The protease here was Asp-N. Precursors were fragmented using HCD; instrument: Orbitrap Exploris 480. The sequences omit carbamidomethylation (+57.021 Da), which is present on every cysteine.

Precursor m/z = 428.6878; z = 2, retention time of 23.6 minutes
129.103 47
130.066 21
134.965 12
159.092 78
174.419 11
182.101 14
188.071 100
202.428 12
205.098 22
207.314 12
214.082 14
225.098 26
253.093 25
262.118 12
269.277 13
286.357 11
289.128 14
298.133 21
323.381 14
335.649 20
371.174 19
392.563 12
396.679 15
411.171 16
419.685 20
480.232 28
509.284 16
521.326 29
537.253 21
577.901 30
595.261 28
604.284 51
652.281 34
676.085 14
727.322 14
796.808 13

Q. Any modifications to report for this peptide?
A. Yes, it has deamidation on N5.

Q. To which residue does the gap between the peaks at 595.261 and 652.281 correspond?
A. The interval measures 57.020 and matches glycine (G), residue mass 57.021.

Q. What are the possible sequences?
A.
1. DHRAN[+0.9840]GW [99%]

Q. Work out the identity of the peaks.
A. 205.098 y1 | 262.118 y2 | 604.284 y5 | 371.174 y6²⁺ | 253.093 b2 | 480.232 b4 | 595.261 b5 | 298.133 b5²⁺ | 652.281 b6 | 289.128 b5-H2O²⁺ | 225.098 a2 | 419.685 p-H2O²⁺ | 159.092 imm(W)

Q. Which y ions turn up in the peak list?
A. y1, y2, y5 and y6.

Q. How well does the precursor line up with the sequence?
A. m/z calculated: 428.6885. Resulting error: -1.5 ppm.